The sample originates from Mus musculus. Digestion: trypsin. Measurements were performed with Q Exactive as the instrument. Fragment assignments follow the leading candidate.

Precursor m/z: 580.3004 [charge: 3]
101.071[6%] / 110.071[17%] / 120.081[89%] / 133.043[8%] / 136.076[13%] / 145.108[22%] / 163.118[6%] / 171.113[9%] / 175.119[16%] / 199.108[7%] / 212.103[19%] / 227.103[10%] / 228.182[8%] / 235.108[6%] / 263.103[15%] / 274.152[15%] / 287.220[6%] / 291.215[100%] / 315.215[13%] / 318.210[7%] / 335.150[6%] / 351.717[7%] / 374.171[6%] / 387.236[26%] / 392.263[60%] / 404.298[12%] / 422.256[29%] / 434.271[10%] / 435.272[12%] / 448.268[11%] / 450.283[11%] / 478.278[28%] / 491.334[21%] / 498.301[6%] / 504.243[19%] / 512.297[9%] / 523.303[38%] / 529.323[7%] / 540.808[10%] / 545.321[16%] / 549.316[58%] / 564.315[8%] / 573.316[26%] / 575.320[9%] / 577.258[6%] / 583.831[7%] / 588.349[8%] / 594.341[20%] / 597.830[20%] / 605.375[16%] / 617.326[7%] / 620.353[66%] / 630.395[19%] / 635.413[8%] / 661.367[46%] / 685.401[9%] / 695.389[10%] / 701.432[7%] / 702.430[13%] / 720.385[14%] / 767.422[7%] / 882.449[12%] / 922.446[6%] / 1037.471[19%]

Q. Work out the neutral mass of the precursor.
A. 1737.879 Da, where the mass equals 3 times (m/z − 1.00728).

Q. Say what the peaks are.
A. 291.215: y1 +K(+144.10) | 392.263: y2 +T | 491.334: y3 +V | 605.375: y4 +N | 702.430: y5 +P | 351.717: y5++ | 274.152: b1 +(+144.10)-E | 387.236: b2 +L | 573.316: b3 +W | 720.385: b4 +F | 922.446: b6 +SD | 1037.471: b7 +D | 588.349: y4-NH3 | 685.401: y5-NH3 | 545.321: a3 | 120.081: F immonium | 145.108: intact tag

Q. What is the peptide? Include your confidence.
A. (+144.10)-ELWFSDDPNVTK(+144.10), 99%

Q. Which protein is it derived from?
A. Apoptosis-inducing factor 1, mitochondrial (Aifm1, Q9Z0X1), residues 177 to 188.

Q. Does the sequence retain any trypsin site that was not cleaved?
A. No site was missed.

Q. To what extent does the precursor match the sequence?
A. Theoretical m/z 580.3012; mass error -1.4 ppm.